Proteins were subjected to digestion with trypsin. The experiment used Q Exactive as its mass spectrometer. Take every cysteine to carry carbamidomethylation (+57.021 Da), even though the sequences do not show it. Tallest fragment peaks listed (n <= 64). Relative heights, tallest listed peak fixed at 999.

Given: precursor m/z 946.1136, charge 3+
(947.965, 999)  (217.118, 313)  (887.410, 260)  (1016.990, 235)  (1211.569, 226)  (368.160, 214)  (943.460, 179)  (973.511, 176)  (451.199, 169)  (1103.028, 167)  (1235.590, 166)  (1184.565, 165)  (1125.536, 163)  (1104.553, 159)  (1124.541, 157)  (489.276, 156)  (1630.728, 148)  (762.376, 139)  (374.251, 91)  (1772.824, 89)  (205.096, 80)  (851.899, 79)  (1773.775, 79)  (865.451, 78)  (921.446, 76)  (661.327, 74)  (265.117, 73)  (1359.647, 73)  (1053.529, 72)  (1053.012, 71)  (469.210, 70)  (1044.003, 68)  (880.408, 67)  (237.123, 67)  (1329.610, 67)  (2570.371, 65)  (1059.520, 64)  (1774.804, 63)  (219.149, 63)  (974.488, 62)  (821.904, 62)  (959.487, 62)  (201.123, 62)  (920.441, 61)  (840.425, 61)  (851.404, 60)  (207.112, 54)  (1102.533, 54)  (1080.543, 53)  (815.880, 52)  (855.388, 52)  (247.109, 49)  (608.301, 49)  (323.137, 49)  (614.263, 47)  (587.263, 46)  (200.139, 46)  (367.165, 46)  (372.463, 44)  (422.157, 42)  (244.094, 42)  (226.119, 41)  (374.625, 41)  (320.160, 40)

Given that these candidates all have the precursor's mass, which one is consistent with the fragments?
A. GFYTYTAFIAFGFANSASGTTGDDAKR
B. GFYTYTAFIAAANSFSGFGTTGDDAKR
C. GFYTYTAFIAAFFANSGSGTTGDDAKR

Pick B, GFYTYTAFIAAANSFSGFGTTGDDAKR. Ion matches (b and y): 14 for A, 18 for B and 16 for C.

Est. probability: 0.99
Ions assigned:
205.096  b2
320.160  int TAF
368.160  b3
374.251  y3
451.199  b4-H2O
469.210  b4
489.276  y4
614.263  b5-H2O
661.327  y6
762.376  y7
815.880  y16++
851.404  y17++
851.899  y17++ M+1
920.441  y9
943.460  y19++
1016.990  y20++
1044.003  y21-NH3++
1103.028  y22++
1124.541  y11
1125.536  y11 M+1
1184.565  y23++
1211.569  y12
1630.728  y16
1772.824  y18